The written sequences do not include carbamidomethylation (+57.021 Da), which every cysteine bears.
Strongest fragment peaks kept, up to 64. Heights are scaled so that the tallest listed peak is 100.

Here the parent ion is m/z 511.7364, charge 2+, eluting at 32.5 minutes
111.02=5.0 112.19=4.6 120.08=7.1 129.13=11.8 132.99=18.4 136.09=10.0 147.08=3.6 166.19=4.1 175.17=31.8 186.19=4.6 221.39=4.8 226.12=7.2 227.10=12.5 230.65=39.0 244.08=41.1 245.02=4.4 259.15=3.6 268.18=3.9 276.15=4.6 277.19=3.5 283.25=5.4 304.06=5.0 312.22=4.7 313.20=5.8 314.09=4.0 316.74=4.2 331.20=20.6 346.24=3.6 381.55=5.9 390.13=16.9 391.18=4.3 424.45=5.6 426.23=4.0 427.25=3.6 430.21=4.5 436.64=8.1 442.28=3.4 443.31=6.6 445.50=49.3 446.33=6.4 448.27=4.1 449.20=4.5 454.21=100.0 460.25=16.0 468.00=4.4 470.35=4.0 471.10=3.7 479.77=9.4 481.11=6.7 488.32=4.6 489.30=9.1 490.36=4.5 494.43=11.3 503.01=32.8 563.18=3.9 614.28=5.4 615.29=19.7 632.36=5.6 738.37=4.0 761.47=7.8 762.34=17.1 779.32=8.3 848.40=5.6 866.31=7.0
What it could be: {"DQFGDERR": "almost certain, 99%"}
Modified residues: none | Mass error: +0.5 ppm | Matched intensity: 55% | Bonds covered: 7 of 7 | Precursor neutral mass: 1021.458 Da | Order not shown by the fragments: none
Annotated peaks:
111.02=5.0[none] 112.19=4.6[none] 120.08=7.1[imm F] 129.13=11.8[none] 132.99=18.4[none] 136.09=10.0[none] 147.08=3.6[none] 166.19=4.1[none] 175.17=31.8[y1] 186.19=4.6[none] 221.39=4.8[none] 226.12=7.2[b2-H2O] 227.10=12.5[b2-NH3] 230.65=39.0[none] 244.08=41.1[b2] 245.02=4.4[none] 259.15=3.6[none] 268.18=3.9[none] 276.15=4.6[none] 277.19=3.5[none] 283.25=5.4[none] 304.06=5.0[none] 312.22=4.7[none] 313.20=5.8[y2-H2O] 314.09=4.0[none] 316.74=4.2[none] 331.20=20.6[y2] 346.24=3.6[none] 381.55=5.9[none] 390.13=16.9[y6 2+] 391.18=4.3[b3] 424.45=5.6[none] 426.23=4.0[none] 427.25=3.6[none] 430.21=4.5[b4-H2O] 436.64=8.1[none] 442.28=3.4[y3-H2O] 443.31=6.6[y3-NH3] 445.50=49.3[none] 446.33=6.4[none] 448.27=4.1[b4] 449.20=4.5[none] 454.21=100.0[y7 2+] 460.25=16.0[y3] 468.00=4.4[none] 470.35=4.0[none] 471.10=3.7[none] 479.77=9.4[none] 481.11=6.7[none] 488.32=4.6[none] 489.30=9.1[none] 490.36=4.5[none] 494.43=11.3[none] 503.01=32.8[parent-H2O 2+] 563.18=3.9[b5] 614.28=5.4[y5-H2O] 615.29=19.7[y5-NH3] 632.36=5.6[y5] 738.37=4.0[none] 761.47=7.8[none] 762.34=17.1[y6-NH3] 779.32=8.3[y6] 848.40=5.6[b7] 866.31=7.0[none]

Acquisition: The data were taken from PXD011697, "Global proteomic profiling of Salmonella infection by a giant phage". The biological material was derived from Salmonella phage SPN3US. Recorded for this sample: material: cells; medium: M9CA medium with glucose. Protease used: trypsin. Acquisition was done on Orbitrap Fusion Lumos. Fragment masses are of low resolution, good to about 0.5 m/z.